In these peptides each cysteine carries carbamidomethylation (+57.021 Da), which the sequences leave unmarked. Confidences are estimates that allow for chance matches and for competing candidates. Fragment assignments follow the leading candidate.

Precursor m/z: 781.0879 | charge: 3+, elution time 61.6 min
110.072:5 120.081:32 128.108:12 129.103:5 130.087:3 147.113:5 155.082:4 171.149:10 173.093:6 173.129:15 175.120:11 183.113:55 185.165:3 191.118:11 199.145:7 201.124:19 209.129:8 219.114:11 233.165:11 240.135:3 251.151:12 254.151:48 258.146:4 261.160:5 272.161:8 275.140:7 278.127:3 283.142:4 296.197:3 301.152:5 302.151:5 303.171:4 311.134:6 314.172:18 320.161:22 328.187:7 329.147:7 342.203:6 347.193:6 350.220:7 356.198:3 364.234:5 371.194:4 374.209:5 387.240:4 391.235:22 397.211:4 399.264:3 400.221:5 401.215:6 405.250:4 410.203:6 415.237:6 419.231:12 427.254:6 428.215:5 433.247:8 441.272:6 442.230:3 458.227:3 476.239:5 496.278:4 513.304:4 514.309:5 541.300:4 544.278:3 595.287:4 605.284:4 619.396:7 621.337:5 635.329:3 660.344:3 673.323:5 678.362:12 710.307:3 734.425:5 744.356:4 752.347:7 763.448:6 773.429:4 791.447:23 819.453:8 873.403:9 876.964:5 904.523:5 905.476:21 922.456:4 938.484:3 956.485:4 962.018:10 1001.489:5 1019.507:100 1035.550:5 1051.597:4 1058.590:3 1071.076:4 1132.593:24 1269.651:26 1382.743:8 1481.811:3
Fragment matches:
m/z 147.113: y1+ +K
m/z 347.193: y3+ +AE
m/z 476.239: y4+ +E
m/z 605.284: y5+ +E
m/z 752.347: y6+ +F
m/z 922.456: y8+ +GL
m/z 1019.507: y9+ +P
m/z 1132.593: y10+ +L
m/z 1269.651: y11+ +H
m/z 635.329: y11++
m/z 1382.743: y12+ +I
m/z 1481.811: y13+ +V
m/z 819.453: y15++ +GV
m/z 876.964: y16++ +N[Deamidated]
m/z 905.476: y17++ +G
m/z 962.018: y18++ +I
m/z 1035.550: y19++ +F
m/z 1071.076: y20++ +A
m/z 201.124: b2+ +VT
m/z 272.161: b3+ +A
m/z 419.231: b4+ +F
m/z 129.103: y1-H2O+
m/z 130.087: y1-NH3+
m/z 258.146: y2-H2O+
m/z 458.227: y4-H2O+
m/z 1001.489: y9-H2O+
m/z 183.113: b2-H2O+
m/z 254.151: b3-H2O+
m/z 401.215: b4-H2O+
m/z 514.309: b5-H2O+
m/z 744.356: b8-NH3+
m/z 173.129: a2+
m/z 391.235: a4+
m/z 155.082: int PG
m/z 171.149: int VV-CO
m/z 173.093: int TA
m/z 191.118: int AF-CO
m/z 199.145: int VV
m/z 219.114: int AF
m/z 233.165: int FI-CO
m/z 251.151: int IH
m/z 261.160: int FI
m/z 302.151: int TAF-H2O
m/z 320.161: int TAF
m/z 329.147: int GN[Deamidated]GV
m/z 350.220: int VIH
m/z 364.234: int IHL
m/z 371.194: int N[Deamidated]GVV
m/z 415.237: int PGLF
m/z 433.247: int TAFI
m/z 544.278: int PGLFE
m/z 673.323: int PGLFEE
m/z 110.072: Imm-H
m/z 120.081: Imm-F
Proposed sequence: VTAFIGN[Deamidated]GVVIHLPGLFEEAEK - very strong, 99%
Modifications: deamidation on N7
Chemical formula: C109H169N25O32
Observed mass: 2340.242 Da
Residues the ladder does not order: V1-T2, G8-V9, G15-L16, A20-E21

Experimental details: Sample organism: Homo sapiens. Dissociation method: HCD.